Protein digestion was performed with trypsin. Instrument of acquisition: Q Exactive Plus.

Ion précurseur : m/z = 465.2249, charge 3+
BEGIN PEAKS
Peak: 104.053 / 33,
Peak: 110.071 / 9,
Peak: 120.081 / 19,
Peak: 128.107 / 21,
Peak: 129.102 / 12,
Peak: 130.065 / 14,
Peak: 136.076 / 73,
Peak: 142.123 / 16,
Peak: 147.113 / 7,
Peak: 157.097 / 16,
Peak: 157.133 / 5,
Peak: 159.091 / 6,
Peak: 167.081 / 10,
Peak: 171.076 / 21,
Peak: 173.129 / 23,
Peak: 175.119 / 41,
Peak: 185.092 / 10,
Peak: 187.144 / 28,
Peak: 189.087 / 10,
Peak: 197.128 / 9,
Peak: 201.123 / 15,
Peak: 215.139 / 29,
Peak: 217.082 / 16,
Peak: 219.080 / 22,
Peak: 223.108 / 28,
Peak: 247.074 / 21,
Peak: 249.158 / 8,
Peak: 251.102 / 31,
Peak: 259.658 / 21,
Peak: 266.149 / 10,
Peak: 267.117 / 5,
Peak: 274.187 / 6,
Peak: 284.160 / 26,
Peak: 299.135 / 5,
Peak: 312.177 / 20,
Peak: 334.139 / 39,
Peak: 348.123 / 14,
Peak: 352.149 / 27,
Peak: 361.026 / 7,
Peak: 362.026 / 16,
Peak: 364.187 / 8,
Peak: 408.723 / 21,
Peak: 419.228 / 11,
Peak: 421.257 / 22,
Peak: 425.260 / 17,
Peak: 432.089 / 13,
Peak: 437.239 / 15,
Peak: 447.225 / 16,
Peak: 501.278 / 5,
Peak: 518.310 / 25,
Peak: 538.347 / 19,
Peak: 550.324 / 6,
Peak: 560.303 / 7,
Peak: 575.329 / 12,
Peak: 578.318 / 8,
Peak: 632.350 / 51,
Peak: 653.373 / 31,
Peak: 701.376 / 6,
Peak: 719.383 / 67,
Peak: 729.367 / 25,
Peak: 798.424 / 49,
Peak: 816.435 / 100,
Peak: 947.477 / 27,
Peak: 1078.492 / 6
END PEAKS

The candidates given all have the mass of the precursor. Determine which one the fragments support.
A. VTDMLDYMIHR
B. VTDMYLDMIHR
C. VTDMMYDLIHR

C, sequence VTDMMYDLIHR. Matched b and y fragment ions: 5 for A, 5 for B and 9 for C.

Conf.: 0.99
Annotation:
M immonium 104.05
H immonium 110.07
Y immonium 136.08
a2 173.13
y1 175.12
b2 201.12
y2 312.18
int. TDM 348.12
y6++ 408.72
y3 425.26
y4 538.35
y5 653.37
y6-H2O 798.42
y6 816.44
y7 947.48
Likely also present: ITSYLPSGGPFVR [z=3] - b2 215.14, y2 274.19, y3 421.26, y4 518.31, y5 575.33, b5 578.32, y6 632.35, y7 719.38